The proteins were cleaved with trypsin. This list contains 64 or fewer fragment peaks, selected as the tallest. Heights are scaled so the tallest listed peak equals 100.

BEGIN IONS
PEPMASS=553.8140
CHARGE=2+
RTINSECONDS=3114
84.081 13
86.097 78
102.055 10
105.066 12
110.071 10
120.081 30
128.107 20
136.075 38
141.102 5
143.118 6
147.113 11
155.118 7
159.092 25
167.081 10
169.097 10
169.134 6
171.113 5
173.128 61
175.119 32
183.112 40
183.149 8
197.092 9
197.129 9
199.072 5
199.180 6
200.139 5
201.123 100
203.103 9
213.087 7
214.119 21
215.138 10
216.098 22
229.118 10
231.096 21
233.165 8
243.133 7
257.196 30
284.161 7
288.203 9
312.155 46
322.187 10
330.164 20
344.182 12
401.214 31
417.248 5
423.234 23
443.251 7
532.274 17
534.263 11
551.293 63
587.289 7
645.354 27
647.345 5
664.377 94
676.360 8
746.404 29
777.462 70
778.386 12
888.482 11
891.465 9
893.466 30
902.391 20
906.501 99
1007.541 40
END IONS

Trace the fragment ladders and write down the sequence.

With a charge of 2+, the precursor at m/z 553.8140 amounts to 1105.613 Da as a neutral molecule.

Here is the y series, read from the C-terminus and starting from water plus a proton (19.018):
y1 175.119: +156.101 = R
y2 322.187: +147.068 = F
y3 423.234: +101.047 = T
y4 551.293: +128.059 = Q
y5 664.377: +113.084 = L/I
y6 777.462: +113.085 = L/I
y7 906.501: +129.039 = E
y8 1007.541: +101.040 = T
Between the last y ion and the whole peptide (MH+): 99.08 = V

Reading the b ions from the N-terminus, with a proton (1.007) as the start:
b2 201.123: +200.116 = possibly L/I + S, or T + V (order not shown)
b3 330.164: +129.041 = E
b4 443.251: +113.087 = L/I

Result: VTELLQTFR, 1105.613 Da (calculated). Caveat: nothing in these steps tells L from I.

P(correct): 99%
Peak identities: 175.119 -> y1; 322.187 -> y2; 423.234 -> y3; 551.293 -> y4; 664.377 -> y5; 777.462 -> y6; 906.501 -> y7; 1007.541 -> y8; 201.123 -> b2; 330.164 -> b3; 443.251 -> b4; 534.263 -> y4-NH3; 647.345 -> y5-NH3; 183.112 -> b2-H2O; 312.155 -> b3-H2O; 173.128 -> a2; 203.103 -> int(TE-CO); 213.087 -> int(TE-H2O); 215.138 -> int(EL-CO); 231.096 -> int(TE); 243.133 -> int(EL); 344.182 -> int(TEL); 86.097 -> imm(L/I); 102.055 -> imm(E); 120.081 -> imm(F)
Probably mixed in: VNFTIDEIR (2+, m/z 553.79): 214.119 -> b2; 288.203 -> y2; 417.248 -> y3; 532.274 -> y4; 645.354 -> y5; 746.404 -> y6; 893.466 -> y7